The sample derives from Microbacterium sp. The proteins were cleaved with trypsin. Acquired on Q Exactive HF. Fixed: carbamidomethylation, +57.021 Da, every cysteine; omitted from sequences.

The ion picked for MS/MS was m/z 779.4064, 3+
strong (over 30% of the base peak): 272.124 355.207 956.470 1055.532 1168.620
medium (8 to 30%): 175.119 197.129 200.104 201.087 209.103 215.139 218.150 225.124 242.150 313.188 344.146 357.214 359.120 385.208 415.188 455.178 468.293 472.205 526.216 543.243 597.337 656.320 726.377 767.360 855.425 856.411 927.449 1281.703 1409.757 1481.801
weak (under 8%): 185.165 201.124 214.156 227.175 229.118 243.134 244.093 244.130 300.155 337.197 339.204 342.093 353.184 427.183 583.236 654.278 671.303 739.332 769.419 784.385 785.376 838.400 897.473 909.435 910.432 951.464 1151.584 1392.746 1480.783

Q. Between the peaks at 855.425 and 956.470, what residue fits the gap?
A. Gap 101.045: threonine (T), residue mass 101.048.

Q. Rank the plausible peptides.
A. {"AAEIQDDLAQILVTEEEIHAK": "firm"}

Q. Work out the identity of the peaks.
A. 218.150 = y2, 355.207 = y3, 468.293 = y4, 597.337 = y5, 726.377 = y6, 855.425 = y7, 956.470 = y8, 1055.532 = y9, 1168.620 = y10, 1281.703 = y11, 1409.757 = y12, 1480.783 = y13, 272.124 = b3, 385.208 = b4, 856.411 = b8, 927.449 = b9, 1481.801 = b14, 201.124 = y2-NH3, 337.197 = y3-H2O, 1151.584 = y10-NH3, 1392.746 = y12-NH3, 838.400 = b8-H2O, 909.435 = b9-H2O, 244.130 = a3, 357.214 = a4, 200.104 = int. AQ, 201.087 = int. AE, 209.103 = int. HA, 214.156 = int. IQ-CO, 215.139 = int. EI-CO, 225.124 = int. EI-H2O, 227.175 = int. IL, 229.118 = int. DL, 242.150 = int. IQ, 243.134 = int. EI, 244.093 = int. QD, 300.155 = int. DLA, 313.188 = int. LAQ, 344.146 = int. DDL, 359.120 = int. QDD, 472.205 = int. IQDD, 910.432 = b9-H2O 13C

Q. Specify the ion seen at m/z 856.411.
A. The peak at m/z 856.411 is the ion b8, which here means the first 8 residues (AAEIQDDL), charge 1+.

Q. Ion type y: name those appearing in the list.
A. y2, y3, y4, y5, y6, y7, y8, y9, y10, y11, y12 and y13.

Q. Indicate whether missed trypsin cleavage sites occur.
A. Zero missed sites.

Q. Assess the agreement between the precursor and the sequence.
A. Against the calculated m/z of 779.4042, the error is +2.8 ppm.